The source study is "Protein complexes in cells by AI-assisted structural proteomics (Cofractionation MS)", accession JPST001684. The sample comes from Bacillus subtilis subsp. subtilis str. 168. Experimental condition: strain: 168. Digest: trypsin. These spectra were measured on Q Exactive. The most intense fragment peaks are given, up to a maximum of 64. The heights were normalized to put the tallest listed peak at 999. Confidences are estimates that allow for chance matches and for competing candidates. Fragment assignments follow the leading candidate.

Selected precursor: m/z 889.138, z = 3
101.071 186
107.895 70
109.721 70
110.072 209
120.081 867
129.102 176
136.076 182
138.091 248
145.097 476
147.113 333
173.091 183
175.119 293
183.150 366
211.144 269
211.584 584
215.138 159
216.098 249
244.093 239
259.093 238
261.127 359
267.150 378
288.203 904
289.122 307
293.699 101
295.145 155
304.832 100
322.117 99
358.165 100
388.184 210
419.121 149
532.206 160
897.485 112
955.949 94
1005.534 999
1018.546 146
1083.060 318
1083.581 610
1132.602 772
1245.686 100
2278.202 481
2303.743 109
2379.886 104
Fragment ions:
y1	175.119
y2	288.203
y8	1005.534
y14^2+	897.485
y16^2+	1018.546
y17^2+	1083.060
y18	2278.202
b2	173.091
b4	388.184
a2	145.097
int IP-28	183.150
int IP	211.144
int TL	215.138
int NT	216.098
int EE	259.093
imm Q	101.071
imm F	120.081
imm Y	136.076
Sequences that fit:
  TANTLEELFRPFQIPIYQTDIR - highly likely
Mods: none; Molecular formula: C122H189N31O36; Theoretical neutral mass: 2664.3912 Da; Matched intensity: 54%; Cleavages seen: 8 of 21; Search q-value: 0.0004; Taxon: Bacillus subtilis; Neutral mass: 2664.392 Da; Order taken from the database: T1-A2, N3-T4, E7-L8, F9-I14, P15-D20